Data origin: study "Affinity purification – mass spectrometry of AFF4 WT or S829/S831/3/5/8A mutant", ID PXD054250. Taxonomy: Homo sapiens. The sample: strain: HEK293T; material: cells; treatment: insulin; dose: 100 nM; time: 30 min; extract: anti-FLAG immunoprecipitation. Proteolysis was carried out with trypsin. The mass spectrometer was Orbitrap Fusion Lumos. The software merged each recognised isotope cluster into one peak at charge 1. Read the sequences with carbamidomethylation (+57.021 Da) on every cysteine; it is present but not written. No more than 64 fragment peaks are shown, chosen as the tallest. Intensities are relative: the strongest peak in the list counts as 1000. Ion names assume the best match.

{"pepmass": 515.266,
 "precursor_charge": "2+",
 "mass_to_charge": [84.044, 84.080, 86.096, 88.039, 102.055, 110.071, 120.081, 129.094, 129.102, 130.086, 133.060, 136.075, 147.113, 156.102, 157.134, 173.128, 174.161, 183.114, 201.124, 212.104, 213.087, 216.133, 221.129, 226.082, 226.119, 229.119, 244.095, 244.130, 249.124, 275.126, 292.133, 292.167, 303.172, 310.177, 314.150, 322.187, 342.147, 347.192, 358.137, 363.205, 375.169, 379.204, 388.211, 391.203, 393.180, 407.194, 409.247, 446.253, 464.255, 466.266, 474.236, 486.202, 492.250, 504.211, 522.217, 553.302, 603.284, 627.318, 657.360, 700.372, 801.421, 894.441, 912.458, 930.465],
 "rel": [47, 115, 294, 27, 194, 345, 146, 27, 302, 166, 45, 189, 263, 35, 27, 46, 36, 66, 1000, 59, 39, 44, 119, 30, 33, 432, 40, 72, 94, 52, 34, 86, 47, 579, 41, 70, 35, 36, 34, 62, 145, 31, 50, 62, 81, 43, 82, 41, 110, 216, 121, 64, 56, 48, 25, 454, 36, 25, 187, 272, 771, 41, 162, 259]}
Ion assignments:
m/z 147.113: y1
m/z 310.177: y2
m/z 409.247: y3
m/z 466.266: y4
m/z 553.302: y5
m/z 700.372: y6
m/z 801.421: y7
m/z 930.465: y8
m/z 229.119: b2
m/z 129.102: y1-18
m/z 130.086: y1-17
m/z 292.167: y2-18
m/z 912.458: y8-18
m/z 603.284: b6-18
m/z 201.124: a2
m/z 221.129: int TF-28
m/z 226.119: int SGV-18
m/z 244.130: int SGV
m/z 249.124: int TF
m/z 292.133: int FSG
m/z 393.180: int TFSG
m/z 407.194: int SGVY
m/z 84.044: imm E-18
m/z 84.080: imm K-17
m/z 102.055: imm E
m/z 120.081: imm F
m/z 136.075: imm Y
Peptide call: VETFSGVYK
Match confidence: very high
Chemical formula: C48H72N10O15; Monoisotopic mass: 1028.5179 Da; Intensity explained: 71%; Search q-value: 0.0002; Protein match: Small ribosomal subunit protein eS7 (RPS7, P62081); Residues: 170-178; Protein's organism: Homo sapiens